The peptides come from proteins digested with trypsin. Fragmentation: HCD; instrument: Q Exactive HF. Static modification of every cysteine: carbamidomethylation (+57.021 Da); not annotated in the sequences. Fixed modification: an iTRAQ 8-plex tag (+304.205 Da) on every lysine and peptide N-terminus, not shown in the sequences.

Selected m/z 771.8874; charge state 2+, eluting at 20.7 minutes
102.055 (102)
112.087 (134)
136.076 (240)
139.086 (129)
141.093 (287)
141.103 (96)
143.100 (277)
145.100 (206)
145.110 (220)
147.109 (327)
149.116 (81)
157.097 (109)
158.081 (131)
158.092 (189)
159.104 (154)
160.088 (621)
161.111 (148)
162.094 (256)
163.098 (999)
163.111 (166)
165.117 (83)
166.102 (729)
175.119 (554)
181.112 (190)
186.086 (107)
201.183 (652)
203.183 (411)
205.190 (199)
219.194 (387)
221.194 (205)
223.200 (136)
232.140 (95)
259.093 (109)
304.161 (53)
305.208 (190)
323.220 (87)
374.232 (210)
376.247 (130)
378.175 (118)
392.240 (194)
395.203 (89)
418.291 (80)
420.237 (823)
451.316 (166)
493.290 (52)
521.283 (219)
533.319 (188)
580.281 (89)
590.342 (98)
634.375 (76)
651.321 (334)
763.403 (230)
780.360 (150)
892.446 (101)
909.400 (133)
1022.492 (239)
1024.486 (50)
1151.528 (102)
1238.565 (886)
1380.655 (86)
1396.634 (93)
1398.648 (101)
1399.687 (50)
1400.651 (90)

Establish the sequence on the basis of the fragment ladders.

Precursor (2+) at m/z 771.8874: neutral mass 1541.760 Da.

The y-ion series, read from the C-terminus, with a start of 19.018 (water plus a proton):
y1 175.119: +156.101 = R
y2 232.140: +57.021 = G
y3 395.203: +163.063 = Y
y5 580.281: +185.078 = tentatively A + N, or G + Q, order unknown
y6 651.321: +71.040 = A
y7 780.360: +129.039 = E
y8 909.400: +129.040 = E
y9 1022.492: +113.092 = L/I
y10 1151.528: +129.036 = a gap consistent with E
From: last y ion; to: whole peptide (MH+); difference: 391.24 = S with the terminal +304.21

Stepping through the b ions from the N-terminus, beginning from a proton (1.007):
b1 392.240: +391.233 = S with the terminal +304.21
b2 521.283: +129.043 = a gap consistent with E
b3 634.375: +113.092 = L/I
b4 763.403: +129.028 = E
b5 892.446: +129.043 = E

Putting the steps together: S[129.043 Da]LEEA[185.078 Da]YGR. This is not a full sequence. Each L may be isoleucine.

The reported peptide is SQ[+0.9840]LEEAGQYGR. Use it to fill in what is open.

Gap 129.043 -> Q[+0.9840] (129.043)
Gap 185.078 -> GQ (185.080)
Its calculated mass is 1541.763 Da, and the precursor gives 1541.760.

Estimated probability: 99%
Labelled peaks:
ion	m/z
Imm-E	102.055
Imm-R-NH3	112.087
Imm-Y	136.076
y1-NH3+	158.092
y1+	175.119
y2+	232.140
y3-NH3+	378.175
b1+	392.240
y3+	395.203
a2+	493.290
b2+	521.283
y5+	580.281
b3+	634.375
y6+	651.321
b4+	763.403
y7+	780.360
b5+	892.446
y8+	909.400
y9+	1022.492
y10+	1151.528